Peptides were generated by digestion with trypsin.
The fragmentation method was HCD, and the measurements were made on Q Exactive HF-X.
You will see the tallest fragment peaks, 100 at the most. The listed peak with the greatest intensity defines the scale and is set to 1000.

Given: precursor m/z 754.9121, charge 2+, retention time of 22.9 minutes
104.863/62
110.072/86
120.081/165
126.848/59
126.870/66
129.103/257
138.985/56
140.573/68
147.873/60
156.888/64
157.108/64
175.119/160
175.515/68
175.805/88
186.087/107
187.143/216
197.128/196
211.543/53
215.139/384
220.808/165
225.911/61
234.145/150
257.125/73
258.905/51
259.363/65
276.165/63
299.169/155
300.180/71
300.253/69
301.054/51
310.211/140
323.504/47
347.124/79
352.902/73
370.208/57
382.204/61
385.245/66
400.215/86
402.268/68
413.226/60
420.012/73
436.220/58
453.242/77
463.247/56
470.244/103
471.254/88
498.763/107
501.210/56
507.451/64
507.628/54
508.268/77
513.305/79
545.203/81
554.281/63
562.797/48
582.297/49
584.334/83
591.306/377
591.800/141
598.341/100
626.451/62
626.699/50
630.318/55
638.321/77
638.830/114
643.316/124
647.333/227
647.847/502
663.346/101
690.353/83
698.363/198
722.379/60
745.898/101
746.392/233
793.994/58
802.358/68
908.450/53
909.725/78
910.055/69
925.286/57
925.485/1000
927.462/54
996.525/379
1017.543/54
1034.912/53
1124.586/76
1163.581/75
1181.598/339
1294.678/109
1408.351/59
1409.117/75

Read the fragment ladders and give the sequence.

Neutral precursor mass: 1507.810 Da, from m/z 754.9121 at charge 2+.

Series: y; read from: C-terminus; start: water plus a proton (19.018):
y1 175.119: +156.101 = R
y2 276.165: +101.046 = T
y3 413.226: +137.061 = H
y4 470.244: +57.018 = G
y5 598.341: +128.097 = K
y? 925.485: +327.144 = a gap (residues unknown)
y? 996.525: +71.040 = A
y? 1124.586: +128.061 = Q
y? 1181.598: +57.012 = G
y? 1294.678: +113.080 = L/I
From the final y ion to the whole peptide (MH+): 214.14 = a gap that fits L/I + T (order open)

b ions: N-terminus first, starting mass one proton (1.007):
b2 215.139: +214.132 = a gap that fits L/I + T (order open)
b4 385.245: +170.106 = a gap that fits A + V, or G + L/I (order open)
b5 513.305: +128.060 = Q
b6 584.334: +71.029 = A

Reading, N- to C-terminus: [gap 214.132]LGQA[gap 327.144]KGHTR (unresolved stretches are given as masses). Read L as L or I.

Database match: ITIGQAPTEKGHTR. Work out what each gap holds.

IT weighs 214.132, for the gap of 214.132.
PTE weighs 327.143, for the gap of 327.144.
The peptide's calculated mass is 1507.811 Da.

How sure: almost certain, 99%
Annotation: y1 175.119, y2 276.165, y3 413.226, y4 470.244, y5 598.341, y8 925.485, y8 2+ 463.247, y9 996.525, y9 2+ 498.763, y10 1124.586, y10 2+ 562.797, y11 1181.598, y11 2+ 591.306, y12 1294.678, y12 2+ 647.847, y13 2+ 698.363, b2 215.139, b4 385.245, b5 513.305, b6 584.334, y1-H2O 157.108, y8-NH3 908.450, y10-NH3 2+ 554.281, y11-H2O 1163.581, y11-H2O 2+ 582.297, y12-H2O 2+ 638.830, b2-H2O 197.128, b3-H2O 310.211, a2 187.143, prec-H2O 2+ 745.898, prec-NH3 2+ 746.392, int GQ 186.087, int GQA 257.125, int IGQ 299.169, int IGQA 370.208, imm H 110.072